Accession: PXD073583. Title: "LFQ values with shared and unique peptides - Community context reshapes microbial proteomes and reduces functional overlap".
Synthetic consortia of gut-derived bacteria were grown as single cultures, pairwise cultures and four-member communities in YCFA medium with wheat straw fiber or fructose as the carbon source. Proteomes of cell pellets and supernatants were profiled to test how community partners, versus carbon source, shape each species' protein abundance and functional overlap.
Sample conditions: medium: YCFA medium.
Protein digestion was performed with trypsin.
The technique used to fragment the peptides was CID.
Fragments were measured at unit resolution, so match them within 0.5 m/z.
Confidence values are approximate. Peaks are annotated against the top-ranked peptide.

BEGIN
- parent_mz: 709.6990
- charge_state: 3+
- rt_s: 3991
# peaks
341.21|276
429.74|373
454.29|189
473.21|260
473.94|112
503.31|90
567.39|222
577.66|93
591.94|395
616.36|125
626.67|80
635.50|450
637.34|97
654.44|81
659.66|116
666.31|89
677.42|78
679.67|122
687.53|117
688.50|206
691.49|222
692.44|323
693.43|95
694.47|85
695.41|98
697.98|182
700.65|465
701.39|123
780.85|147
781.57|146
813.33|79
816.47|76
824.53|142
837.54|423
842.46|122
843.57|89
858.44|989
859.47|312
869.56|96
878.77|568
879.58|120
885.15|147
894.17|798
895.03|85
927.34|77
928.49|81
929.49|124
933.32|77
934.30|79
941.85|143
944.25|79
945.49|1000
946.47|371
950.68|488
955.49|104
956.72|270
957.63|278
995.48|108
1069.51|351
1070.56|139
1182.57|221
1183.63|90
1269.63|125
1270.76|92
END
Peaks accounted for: 503.31 -> y4 | 858.44 -> y7 +PEE | 429.74 -> y7 2+ | 945.49 -> y8 +S | 473.21 -> y8 2+ | 679.67 -> y12 2+ | 780.85 -> y14 2+ +SN(+0.98) | 837.54 -> y15 2+ +L | 894.17 -> y16 2+ +I | 950.68 -> y17 2+ +I | 341.21 -> b3 +NLI | 454.29 -> b4 +I | 567.39 -> b5 +L | 654.44 -> b6 +S | 955.49 -> b9 +N(+0.98)GE | 1069.51 -> b10 +N | 1182.57 -> b11 +I | 591.94 -> b11 2+ | 1269.63 -> b12 +S | 635.50 -> b12 2+ | 813.33 -> b15 2+ +PEE | 869.56 -> b16 2+ +I | 934.30 -> b17 2+ +E | 927.34 -> y8-H2O | 637.34 -> b6-NH3 | 859.47 -> y7 isotope | 946.47 -> y8 isotope | 1070.56 -> b10 isotope | 1183.63 -> b11 isotope | 1270.76 -> b12 isotope
Proposed peptides:
1) NLIILSN(+0.98)GENISPEEIENK (prob. 0.95)
Chemical formula: C91H151N23O35
Calculated monoisotopic mass: 2126.0743 Da
Precursor mass error: +0.4 ppm
Intensity explained: 62%
Bonds covered: 13 of 18
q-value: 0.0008